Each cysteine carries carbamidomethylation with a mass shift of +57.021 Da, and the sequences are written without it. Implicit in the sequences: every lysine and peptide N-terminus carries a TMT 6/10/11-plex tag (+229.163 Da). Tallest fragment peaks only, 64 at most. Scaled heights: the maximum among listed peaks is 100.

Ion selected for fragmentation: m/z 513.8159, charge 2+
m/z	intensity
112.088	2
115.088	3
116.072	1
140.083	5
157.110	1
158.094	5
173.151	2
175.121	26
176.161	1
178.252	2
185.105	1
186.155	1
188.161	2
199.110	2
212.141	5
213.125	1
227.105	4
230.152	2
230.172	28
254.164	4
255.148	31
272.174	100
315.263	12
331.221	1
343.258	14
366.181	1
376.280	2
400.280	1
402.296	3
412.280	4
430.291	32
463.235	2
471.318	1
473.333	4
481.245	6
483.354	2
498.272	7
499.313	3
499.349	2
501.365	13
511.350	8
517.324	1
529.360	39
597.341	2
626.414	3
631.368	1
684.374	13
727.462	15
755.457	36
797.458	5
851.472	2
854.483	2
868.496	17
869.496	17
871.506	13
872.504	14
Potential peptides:
1. ISVPEPR (99%)
Modified residues: only the fixed ones | Molecular formula: C43[13C]4H80N11[15N]O13 | Mass error: +9.7 ppm | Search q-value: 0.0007 | Specificity: one end was not made by the enzyme | Order taken from the database: none
Annotation:
272.174	y2
529.360	b3
755.457	b5
430.291	b2
255.148	y2-NH3
230.172	whole tag
175.121	y1
727.462	a5
343.258	b1
501.365	a3
684.374	y6
315.263	a1
511.350	b3-H2O
498.272	y4
481.245	y4-NH3
158.094	y1-NH3
227.105	int. PE
412.280	b2-H2O
254.164	y2-H2O
626.414	b4
402.296	a2
112.088	imm(R-NH3)
199.110	int. PE-CO
597.341	y5
157.110	y1-H2O

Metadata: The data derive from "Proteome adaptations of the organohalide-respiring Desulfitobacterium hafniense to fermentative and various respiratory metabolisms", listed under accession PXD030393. Sampled organism(s): Desulfitobacterium hafniense DCB-2. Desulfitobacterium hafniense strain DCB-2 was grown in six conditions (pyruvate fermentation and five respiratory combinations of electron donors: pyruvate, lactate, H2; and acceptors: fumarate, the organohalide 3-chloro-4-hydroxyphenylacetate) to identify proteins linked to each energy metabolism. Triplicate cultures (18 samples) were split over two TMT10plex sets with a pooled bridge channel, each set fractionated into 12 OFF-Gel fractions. Recorded for this sample: strain: DCB-2; material: cells; extract: OFF-Gel peptide fraction; fraction: 06. Protein cleavage by trypsin. Acquisition: HCD on Orbitrap Fusion Lumos.